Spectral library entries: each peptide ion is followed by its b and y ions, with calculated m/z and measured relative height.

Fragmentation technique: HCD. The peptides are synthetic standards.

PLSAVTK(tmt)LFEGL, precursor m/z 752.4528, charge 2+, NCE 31
132.1019 (10%) [y1]  189.1234 (9%) [y2]  211.1441 (82%) [b2]  298.1761 (53%) [b3]  369.2133 (50%) [b4]  463.7972 (35%) [b7^2]  465.2344 (10%) [y4]  468.2816 (30%) [b5]
520.3393 (36%) [b8^2]  593.8735 (14%) [b9^2]  658.3948 (17%) [b10^2]  686.9055 (15%) [b11^2]  926.5872 (27%) [b7]  1036.6240 (97%) [y7]  1039.6713 (21%) [b8]  1135.6924 (49%) [y8]
1206.7295 (28%) [y9]  1293.7616 (100%) [y10]

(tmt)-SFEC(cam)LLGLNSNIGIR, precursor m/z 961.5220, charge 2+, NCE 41
175.1190 (71%) [y1]  288.2030 (7%) [y2]  317.2022 (72%) [b1]  345.2245 (18%) [y3]  458.3085 (19%) [y4]  464.2707 (34%) [b2]  572.3515 (13%) [y5]  593.3132 (67%) [b3]
659.3835 (16%) [y6]  753.3439 (100%) [b4]  773.4265 (14%) [y7]  866.4280 (72%) [b5]  886.5105 (9%) [y8]  943.5320 (43%) [y9]  979.5120 (37%) [b6]  1036.5334 (58%) [b7]
1056.6160 (28%) [y10]  1149.6176 (12%) [b8]  1169.7001 (14%) [y11]  1263.6605 (5%) [b9]  1329.7307 (22%) [y12]  1350.6925 (2%) [b10]  1458.7733 (9%) [y13]  1464.7355 (3%) [b11]
1605.8418 (7%) [y14]

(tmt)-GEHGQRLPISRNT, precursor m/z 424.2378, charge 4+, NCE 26
120.0655 (3%) [y1]  277.1502 (48%) [b3^2]  287.1917 (2%) [b1]  298.8296 (18%) [b6^3]  305.6609 (9%) [b4^2]  336.5243 (27%) [b7^3]  344.1928 (5%) [y6^2]  368.8752 (22%) [b8^3]
369.6902 (2%) [b5^2]  390.2096 (3%) [y3]  406.5699 (15%) [b9^3]  416.2343 (58%) [b2]  426.9057 (20%) [y11^3]  447.7408 (11%) [b6^2]  477.2416 (42%) [y4]  478.7854 (3%) [y8^2]
487.6143 (3%) [b11^3]  504.2828 (21%) [b7^2]  525.6286 (4%) [b12^3]  542.8147 (13%) [y9^2]  571.3254 (100%) [y10^2]  590.3256 (8%) [y5]  687.3784 (10%) [y6]

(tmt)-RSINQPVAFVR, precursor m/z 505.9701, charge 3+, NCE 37
175.1190 (54%) [y1]  193.6393 (6%) [b1^2]  237.1553 (8%) [b2^2]  274.1874 (5%) [y2]  344.7107 (7%) [y6^2]  350.7188 (16%) [b4^2]  386.2713 (2%) [b1]  414.7481 (47%) [b5^2]
421.2558 (12%) [y3]  463.2745 (25%) [b6^2]  492.2929 (49%) [y4]  512.8087 (41%) [b7^2]  548.3273 (60%) [b8^2]  586.3874 (5%) [b3]  591.3613 (35%) [y5]  621.8615 (18%) [b9^2]
671.3956 (17%) [b10^2]  688.4141 (100%) [y6]  700.4304 (21%) [b4]  816.4727 (7%) [y7]  828.4889 (14%) [b5]  930.5156 (5%) [y8]  1024.6101 (3%) [b7]  1043.5996 (4%) [y9]
1095.6472 (7%) [b8]  1130.6317 (4%) [y10]

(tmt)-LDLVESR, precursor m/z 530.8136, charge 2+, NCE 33
175.1190 (17%) [y1]  262.1510 (100%) [y2]  343.2543 (8%) [b1]  391.1936 (1%) [y3]  458.2812 (30%) [b2]  490.2620 (2%) [y4]  571.3653 (16%) [b3]  603.3461 (19%) [y5]
670.4337 (16%) [b4]  718.3730 (6%) [y6]  799.4763 (32%) [b5]  886.5083 (4%) [b6]

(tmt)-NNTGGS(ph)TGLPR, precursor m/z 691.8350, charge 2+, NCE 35
175.1190 (100%) [y1]  272.1717 (80%) [y2]  344.2131 (22%) [b1]  385.2558 (6%) [y3]  442.2773 (10%) [y4]  458.2561 (15%) [b2]  543.3250 (37%) [y5]  559.3038 (14%) [b3]
616.3252 (10%) [b4]  673.3467 (20%) [b5]

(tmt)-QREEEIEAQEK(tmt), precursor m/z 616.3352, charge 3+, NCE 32
257.6686 (6%) [b2^2]  317.1921 (5%) [y3^2]  322.1899 (8%) [b3^2]  352.7107 (2%) [y4^2]  358.2288 (2%) [b1]  376.2757 (49%) [y1]  386.7112 (23%) [b4^2]  417.2319 (1%) [y5^2]
451.2325 (53%) [b5^2]  505.3183 (58%) [y2]  507.7745 (23%) [b6^2]  514.3299 (1%) [b2]  572.2958 (100%) [b7^2]  607.8144 (45%) [b8^2]  633.3769 (46%) [y3]  643.3725 (2%) [b3]
671.8436 (32%) [b9^2]  704.4140 (57%) [y4]  736.3649 (18%) [b10^2]  745.3884 (14%) [y10^2]  772.4151 (2%) [b4]  833.4566 (22%) [y5]  901.4577 (10%) [b5]  946.5406 (10%) [y6]
1143.5844 (10%) [b7]  1204.6259 (2%) [y8]  1214.6215 (5%) [b8]  1333.6685 (1%) [y9]  1342.6801 (2%) [b9]  1471.7227 (1%) [b10]

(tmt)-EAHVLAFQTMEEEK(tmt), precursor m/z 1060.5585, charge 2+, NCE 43
359.2128 (60%) [b1]  376.2757 (28%) [y1]  430.2499 (68%) [b2]  505.3183 (15%) [y2]  567.3088 (100%) [b3]  634.3609 (9%) [y3]  666.3773 (43%) [b4]  763.4035 (8%) [y4]
779.4613 (20%) [b5]  850.4984 (15%) [b6]  894.4440 (7%) [y5]  995.4917 (5%) [y6]  997.5668 (4%) [b7]  1341.6558 (3%) [y9]

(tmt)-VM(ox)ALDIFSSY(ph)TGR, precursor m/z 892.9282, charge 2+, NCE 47
175.1190 (87%) [y1]  232.1404 (56%) [y2]  329.2386 (100%) [b1]  333.1881 (26%) [y3]  476.2740 (15%) [b2]  547.3112 (13%) [b3]  576.2178 (23%) [y4]  663.2498 (32%) [y5]
750.2818 (23%) [y6]  775.4221 (33%) [b5]  888.5062 (7%) [b6]  897.3502 (16%) [y7]  1010.4343 (52%) [y8]  1125.4612 (8%) [y9]

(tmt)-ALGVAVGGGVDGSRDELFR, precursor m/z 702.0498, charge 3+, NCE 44
175.1190 (74%) [y1]  301.2073 (64%) [b1]  322.1874 (12%) [y2]  414.2914 (28%) [b2]  435.2714 (24%) [y3]  471.3128 (100%) [b3]  490.2514 (47%) [y8^2]  564.3140 (43%) [y4]
570.3813 (89%) [b4]  641.4184 (81%) [b5]  654.3206 (2%) [y12^2]  679.3409 (22%) [y5]  682.8313 (4%) [y13^2]  740.4868 (12%) [b6]  767.8840 (3%) [y15^2]  797.5082 (3%) [b7]
835.4421 (4%) [y6]  845.9290 (3%) [y17^2]  854.5297 (5%) [b8]  911.5512 (7%) [b9]  979.4955 (5%) [y8]  1125.6465 (4%) [b11]  1307.6339 (3%) [y12]

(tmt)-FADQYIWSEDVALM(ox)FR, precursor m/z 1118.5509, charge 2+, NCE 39
175.1190 (24%) [y1]  322.1874 (16%) [y2]  377.2386 (36%) [b1]  448.2757 (18%) [b2]  563.3027 (100%) [b3]  691.3613 (56%) [b4]  752.4124 (2%) [y6]  837.4033 (1%) [y13^2]
854.4246 (62%) [b5]  967.5087 (46%) [b6]  1153.5880 (11%) [b7]  1240.6200 (4%) [b8]  1269.5933 (1%) [y10]  1369.6626 (2%) [b9]  1484.6896 (11%) [b10]  1583.7579 (2%) [b11]
1654.7950 (3%) [b12]